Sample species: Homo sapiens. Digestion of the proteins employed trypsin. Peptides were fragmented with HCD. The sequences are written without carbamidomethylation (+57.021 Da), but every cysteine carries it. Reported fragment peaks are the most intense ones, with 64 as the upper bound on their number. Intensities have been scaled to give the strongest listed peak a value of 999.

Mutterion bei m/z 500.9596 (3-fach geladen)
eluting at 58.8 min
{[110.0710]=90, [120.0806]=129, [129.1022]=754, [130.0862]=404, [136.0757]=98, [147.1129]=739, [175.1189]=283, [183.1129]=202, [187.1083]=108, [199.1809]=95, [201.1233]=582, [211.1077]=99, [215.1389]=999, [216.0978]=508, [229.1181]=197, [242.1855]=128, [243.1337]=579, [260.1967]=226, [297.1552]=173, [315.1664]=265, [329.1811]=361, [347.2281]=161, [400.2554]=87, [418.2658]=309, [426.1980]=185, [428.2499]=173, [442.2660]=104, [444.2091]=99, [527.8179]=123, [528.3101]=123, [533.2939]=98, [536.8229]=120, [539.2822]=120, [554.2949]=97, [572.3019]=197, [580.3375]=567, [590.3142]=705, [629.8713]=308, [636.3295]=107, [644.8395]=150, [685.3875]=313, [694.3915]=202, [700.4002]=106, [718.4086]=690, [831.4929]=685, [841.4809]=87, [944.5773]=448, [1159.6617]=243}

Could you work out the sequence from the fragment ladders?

Converting the precursor at m/z 500.9596 (3+) to neutral mass gives 1499.857 Da.

y ladder, read from the C-terminal end, beginning with water plus a proton (19.018):
y1 147.1129: +128.0951 = K
y2 260.1967: +113.0838 = L/I
y3 347.2281: +87.0314 = S
y4 418.2658: +71.0377 = A
y5 533.2939: +115.0281 = D
y6 590.3142: +57.0203 = G
y7 718.4086: +128.0944 = K
y8 831.4929: +113.0843 = L/I
y9 944.5773: +113.0844 = L/I
y11 1159.6617: +215.0844 = a mass that would fit N + T, or Q + S
From: last y ion; to: whole peptide (MH+); difference: 341.20 = a gap, left open

That gives [341.20][215.0844]LLKGDASLK; these steps do not settle the rest. Any L could be I.

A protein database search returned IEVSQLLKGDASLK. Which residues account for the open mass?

The gap of 341.20 is IEV, calculated 341.195.
The gap of 215.0844 is SQ, calculated 215.091.
The whole peptide comes to 1499.856 Da, against 1499.857 measured.

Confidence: firm
Peak assignments: 215.1389 a2, 129.1022 y1-H2O, 147.1129 y1, 590.3142 y6, 718.4086 y7, 831.4929 y8, 201.1233 y4-NH3++, 243.1337 b2, 580.3375 y11++, 216.0978 internal SQ, 944.5773 y9, 130.0862 y1-NH3, 329.1811 internal SQL, 685.3875 y13-H2O++, 418.2658 y4, 629.8713 y12++, 315.1664 internal VSQ, 1159.6617 y11, 260.1967 y2, 694.3915 y13++, 572.3019 y6-H2O, 229.1181 internal EV, 428.2499 internal VSQL, 297.1552 internal VSQ-H2O, 347.2281 y3, 242.1855 y2-H2O, 527.8179 y10-H2O++, 528.3101 y10-NH3++, 539.2822 b5-H2O, 536.8229 y10++, 187.1083 internal VS, 700.4002 y7-H2O, 442.2660 internal SQLL, 444.2091 internal EVSQ, 211.1077 internal EV-H2O, 533.2939 y5, 400.2554 y4-H2O